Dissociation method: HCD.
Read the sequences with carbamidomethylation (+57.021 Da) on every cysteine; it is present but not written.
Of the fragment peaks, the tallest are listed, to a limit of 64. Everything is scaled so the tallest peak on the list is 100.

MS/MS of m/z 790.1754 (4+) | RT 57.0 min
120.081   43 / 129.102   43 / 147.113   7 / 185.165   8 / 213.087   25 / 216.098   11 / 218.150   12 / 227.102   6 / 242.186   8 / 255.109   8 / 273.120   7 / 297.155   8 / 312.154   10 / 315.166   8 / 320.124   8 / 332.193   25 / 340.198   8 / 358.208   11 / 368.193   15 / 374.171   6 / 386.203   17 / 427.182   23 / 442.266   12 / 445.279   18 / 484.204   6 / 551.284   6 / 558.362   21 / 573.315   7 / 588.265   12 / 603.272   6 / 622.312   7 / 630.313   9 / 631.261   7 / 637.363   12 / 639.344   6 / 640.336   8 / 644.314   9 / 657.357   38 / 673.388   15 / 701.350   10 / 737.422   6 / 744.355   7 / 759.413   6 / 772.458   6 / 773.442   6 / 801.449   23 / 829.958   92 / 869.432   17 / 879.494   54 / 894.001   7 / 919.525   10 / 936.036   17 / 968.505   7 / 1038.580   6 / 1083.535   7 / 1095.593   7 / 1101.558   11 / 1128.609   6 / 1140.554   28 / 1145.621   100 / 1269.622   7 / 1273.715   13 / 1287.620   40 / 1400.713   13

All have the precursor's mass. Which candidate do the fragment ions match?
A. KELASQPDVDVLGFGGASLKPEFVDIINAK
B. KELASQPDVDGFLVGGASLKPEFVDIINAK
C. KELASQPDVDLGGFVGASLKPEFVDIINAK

Candidate B: KELASQPDVDGFLVGGASLKPEFVDIINAK. Matches among the b and y ions: 21 for A, 27 for B and 20 for C.

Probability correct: 99%
Labelled peaks: 1145.62 [y10], 829.96 [y16^2], 879.49 [y17^2], 129.10 [y1-18], 120.08 [imm. F], 1287.62 [b12], 657.36 [b6], 1140.55 [b11], 332.19 [y3], 213.09 [PD internal], 801.45 [y15^2], 427.18 [PDVD internal], 558.36 [y5], 445.28 [y4], 936.04 [y18^2], 869.43 [b8], 673.39 [y6], 1400.71 [b13], 1273.72 [y11], 637.36 [y11^2], 442.27 [b4], 588.27 [PEFVD internal], 218.15 [y2], 216.10 [SQ internal], 919.53 [y8], 701.35 [PEFVDI internal], 312.15 [PDV internal], 644.31 [b12^2], 315.17 [y3-17], 242.19 [LK internal], 640.34 [b6-17], 320.12 [DGF internal], 273.12 [GGAS internal], 1083.54 [b10], 1095.59 [y21^2], 147.11 [y1], 968.51 [b9], 1269.62 [b12-18], 573.32 [y10^2], 227.10 [PE internal], 639.34 [b6-18], 374.17 [PEF internal], 737.42 [y13^2], 772.46 [y7], 484.20 [PDVDG internal]